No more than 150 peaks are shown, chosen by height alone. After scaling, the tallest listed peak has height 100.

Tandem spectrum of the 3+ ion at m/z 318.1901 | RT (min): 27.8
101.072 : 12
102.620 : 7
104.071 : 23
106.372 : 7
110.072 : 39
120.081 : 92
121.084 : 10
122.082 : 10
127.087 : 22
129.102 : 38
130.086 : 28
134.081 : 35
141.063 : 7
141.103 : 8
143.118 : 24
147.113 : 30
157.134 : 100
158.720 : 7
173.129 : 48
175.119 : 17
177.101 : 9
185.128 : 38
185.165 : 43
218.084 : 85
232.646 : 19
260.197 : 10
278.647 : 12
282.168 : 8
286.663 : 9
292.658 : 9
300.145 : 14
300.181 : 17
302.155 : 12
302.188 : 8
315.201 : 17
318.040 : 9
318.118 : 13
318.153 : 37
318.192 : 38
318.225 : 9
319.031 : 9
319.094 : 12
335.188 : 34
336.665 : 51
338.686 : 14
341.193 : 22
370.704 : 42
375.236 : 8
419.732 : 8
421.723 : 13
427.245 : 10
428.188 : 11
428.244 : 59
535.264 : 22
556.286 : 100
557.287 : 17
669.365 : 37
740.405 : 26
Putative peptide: VLALSQH(+57.02)K (highly likely)
Chemical formula: C42H73N13O12 | Precursor mass error: -1.8 ppm | Explained intensity: 36% | Cleavages seen: 6 of 7 | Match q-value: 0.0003 | From protein: Pumilio homolog 2 (PUM2, Q8TB72) | Organism: Homo sapiens | Measured neutral mass: 951.548 Da | Order not fixed by the main ion series: S5-Q6
Identified fragments: 101.072 Q immonium, 110.072 H immonium, 129.102 y1-H2O, 130.086 y1-NH3, 147.113 y1, 185.165 a2, 278.647 y4++, 318.192 p+++, 335.188 y5++, 341.193 y2, 370.704 y6++, 427.245 y7++, 556.286 y4, 557.287 y4 iso1, 669.365 y5, 740.405 y6

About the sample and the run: The sample was taken from Homo sapiens. The study maps RNA-binding proteins (the RBPome) of primary T helper cells by UV crosslinking followed by oligo-dT RNA interactome capture and orthogonal organic phase separation. This human RNA interactome capture subset compares UV-crosslinked with non-crosslinked CD4+ T cell blasts cultured under TH0 conditions from separate donors, plus one induced regulatory T cell sample. Conditions of this sample: material: CD4+ T helper cells (TH0 culture); treatment: UV crosslinking; extract: oligo-dT RNA interactome capture eluate, RNase treated. Digestion was done with trypsin. For these measurements the instrument was Q Exactive HF and fragmentation was done by HCD.